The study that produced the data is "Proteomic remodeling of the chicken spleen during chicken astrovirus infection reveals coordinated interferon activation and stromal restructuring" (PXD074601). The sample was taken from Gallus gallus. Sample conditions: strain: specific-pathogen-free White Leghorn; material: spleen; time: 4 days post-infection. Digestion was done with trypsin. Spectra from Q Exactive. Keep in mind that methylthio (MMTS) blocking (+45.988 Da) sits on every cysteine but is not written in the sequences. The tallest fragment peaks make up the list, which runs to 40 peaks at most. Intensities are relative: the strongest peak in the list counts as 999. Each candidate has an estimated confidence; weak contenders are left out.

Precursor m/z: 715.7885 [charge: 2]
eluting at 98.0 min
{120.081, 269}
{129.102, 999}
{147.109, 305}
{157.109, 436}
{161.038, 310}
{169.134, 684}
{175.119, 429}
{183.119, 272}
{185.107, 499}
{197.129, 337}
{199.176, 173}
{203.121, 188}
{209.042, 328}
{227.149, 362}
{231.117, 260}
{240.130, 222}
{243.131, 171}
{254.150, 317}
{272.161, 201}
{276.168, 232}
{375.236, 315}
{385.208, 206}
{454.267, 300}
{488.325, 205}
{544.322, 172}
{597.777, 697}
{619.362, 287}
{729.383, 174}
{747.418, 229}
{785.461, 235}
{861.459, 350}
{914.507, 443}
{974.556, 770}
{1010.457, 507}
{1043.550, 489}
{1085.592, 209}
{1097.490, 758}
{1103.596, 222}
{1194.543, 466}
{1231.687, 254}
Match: SCPSCNQMIVTR
Conf.: 99%
Chemical formula: C54H95N17O18S5 | Monoisotopic mass: 1429.5645 Da | Mass error: -1.4 ppm | Share of listed intensity explained: 37% | Bond coverage: 10 of 11 | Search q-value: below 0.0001 | Order not shown by the fragments: S1-C2
Peak assignments: 175.119 y1 +R, 276.168 y2 +T, 375.236 y3 +V, 488.325 y4 +I, 619.362 y5 +M, 747.418 y6 +Q, 861.459 y7 +N, 1010.457 y8 +C, 1097.490 y9 +S, 1194.543 y10 +P, 597.777 y10^2+, 157.109 y1-H2O, 209.042 a2